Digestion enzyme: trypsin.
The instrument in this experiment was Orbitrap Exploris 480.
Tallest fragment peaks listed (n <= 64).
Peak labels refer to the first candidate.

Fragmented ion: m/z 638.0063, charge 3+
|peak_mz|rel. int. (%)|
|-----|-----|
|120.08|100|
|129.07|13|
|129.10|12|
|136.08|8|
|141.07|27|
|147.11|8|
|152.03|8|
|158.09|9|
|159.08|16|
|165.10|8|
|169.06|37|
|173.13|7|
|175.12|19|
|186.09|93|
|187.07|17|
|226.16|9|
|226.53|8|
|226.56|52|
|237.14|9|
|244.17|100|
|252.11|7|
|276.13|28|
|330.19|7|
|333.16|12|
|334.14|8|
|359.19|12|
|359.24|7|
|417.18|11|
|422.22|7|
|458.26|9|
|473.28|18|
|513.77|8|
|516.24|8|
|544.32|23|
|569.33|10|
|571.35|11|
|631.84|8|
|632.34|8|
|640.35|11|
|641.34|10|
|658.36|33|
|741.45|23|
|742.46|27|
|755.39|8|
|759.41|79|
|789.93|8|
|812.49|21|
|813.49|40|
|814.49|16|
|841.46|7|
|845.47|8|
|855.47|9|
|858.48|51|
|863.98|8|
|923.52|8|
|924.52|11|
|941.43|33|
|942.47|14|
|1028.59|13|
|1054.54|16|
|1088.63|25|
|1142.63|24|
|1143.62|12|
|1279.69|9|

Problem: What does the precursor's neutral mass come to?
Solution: The m/z less the proton mass (1.00728), all multiplied by 3, is 1910.997 Da.

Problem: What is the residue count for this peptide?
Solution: Residue count: 18.

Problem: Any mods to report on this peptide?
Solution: No reportable modification.

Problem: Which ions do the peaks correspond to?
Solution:
imm(F)	120.08
y1-NH3	158.09
a2	159.08
b2-H2O	169.06
y1	175.12
b2	187.07
int VH	237.14
int HN	252.11
b3	334.14
y3	359.24
b4-H2O	417.18
int HNGI	422.22
y4	473.28
b5-H2O	516.24
y5	544.32
y12-NH3(2+)	631.84
precursor-NH3(3+)	632.34
y12(2+)	640.35
y6-NH3	641.34
y6	658.36
y7	759.41
y15(2+)	789.93
y8-NH3	841.46
y8	858.48
b9	941.43
y10	1028.59
b10	1054.54
y11	1142.63
y12	1279.69

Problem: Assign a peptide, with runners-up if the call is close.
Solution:
#1 ADFTVVHNGIVTNANALR (confident)
Likely also present: GQFQAGILVDPK [z=2] - y1 147.11, b2 186.09, y2 244.17, b3 333.16, y3 359.19, y4 458.26, y5 571.35, y7 741.45, y8 812.49